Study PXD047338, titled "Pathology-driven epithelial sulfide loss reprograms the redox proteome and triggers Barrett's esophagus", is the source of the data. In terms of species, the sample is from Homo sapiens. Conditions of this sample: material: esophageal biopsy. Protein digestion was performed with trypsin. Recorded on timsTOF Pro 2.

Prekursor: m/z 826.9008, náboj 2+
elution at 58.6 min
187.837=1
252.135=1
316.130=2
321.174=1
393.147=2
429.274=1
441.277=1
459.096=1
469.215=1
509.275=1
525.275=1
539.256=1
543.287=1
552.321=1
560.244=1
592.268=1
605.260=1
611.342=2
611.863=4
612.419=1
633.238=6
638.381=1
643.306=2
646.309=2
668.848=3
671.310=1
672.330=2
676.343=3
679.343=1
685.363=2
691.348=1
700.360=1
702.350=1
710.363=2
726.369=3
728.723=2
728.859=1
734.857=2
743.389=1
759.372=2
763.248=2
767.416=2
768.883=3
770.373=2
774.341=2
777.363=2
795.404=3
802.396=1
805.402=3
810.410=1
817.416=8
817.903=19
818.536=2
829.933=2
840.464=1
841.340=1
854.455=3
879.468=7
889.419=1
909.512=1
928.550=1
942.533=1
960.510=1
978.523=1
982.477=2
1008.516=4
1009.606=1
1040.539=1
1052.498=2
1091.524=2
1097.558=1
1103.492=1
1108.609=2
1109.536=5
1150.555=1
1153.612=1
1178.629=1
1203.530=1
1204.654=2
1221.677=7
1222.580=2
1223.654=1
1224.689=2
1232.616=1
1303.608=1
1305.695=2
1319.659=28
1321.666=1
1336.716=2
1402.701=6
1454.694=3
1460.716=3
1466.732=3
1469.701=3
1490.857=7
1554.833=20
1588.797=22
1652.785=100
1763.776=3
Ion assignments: -
Ranked matches: no reliable match
Measured neutral mass: 1651.787 Da